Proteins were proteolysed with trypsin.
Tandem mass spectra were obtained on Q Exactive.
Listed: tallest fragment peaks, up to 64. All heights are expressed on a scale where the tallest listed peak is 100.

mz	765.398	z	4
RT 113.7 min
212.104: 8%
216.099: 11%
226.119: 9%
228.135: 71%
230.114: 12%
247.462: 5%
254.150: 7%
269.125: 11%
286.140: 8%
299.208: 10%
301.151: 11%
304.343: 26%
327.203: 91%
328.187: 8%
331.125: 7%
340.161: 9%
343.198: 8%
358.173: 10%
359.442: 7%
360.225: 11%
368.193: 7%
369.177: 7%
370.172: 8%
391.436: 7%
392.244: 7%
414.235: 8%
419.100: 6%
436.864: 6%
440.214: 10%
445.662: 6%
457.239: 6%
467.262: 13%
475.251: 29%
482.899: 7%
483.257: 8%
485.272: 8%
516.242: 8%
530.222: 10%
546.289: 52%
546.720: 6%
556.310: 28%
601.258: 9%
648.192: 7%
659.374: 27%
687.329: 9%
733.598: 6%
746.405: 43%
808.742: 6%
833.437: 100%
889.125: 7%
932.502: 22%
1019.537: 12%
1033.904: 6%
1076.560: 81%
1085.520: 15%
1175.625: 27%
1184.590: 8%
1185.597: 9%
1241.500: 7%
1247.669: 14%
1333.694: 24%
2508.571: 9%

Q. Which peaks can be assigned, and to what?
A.
360.23  y3
475.25  y4
546.29  y5
659.37  y6
746.41  y7
833.44  y8
932.50  y9
1019.54  y10
1076.56  y11
1175.63  y12
1333.69  y14
228.14  b2
327.20  b3
414.24  b4
485.27  b5
556.31  b6
1085.52  b11
1184.59  b12
343.20  y3-NH3
457.24  y4-H2O
467.26  b5-H2O
299.21  a3
212.10  int SAA-H2O
216.10  int SQ
230.11  int SAA
301.15  int ASAA
328.19  int DVL
331.13  int SQD
358.17  int SAAQ
1185.60  b12 isotope

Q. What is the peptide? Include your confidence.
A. NLVSAAQASQDVLASAAQSAVGSVSSLADNVK
Estimated probability: 0.99
Other possibilities: none found

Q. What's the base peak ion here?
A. m/z 833.437 corresponds to y8, i.e. the last 8 residues (SSLADNVK), charge 1+.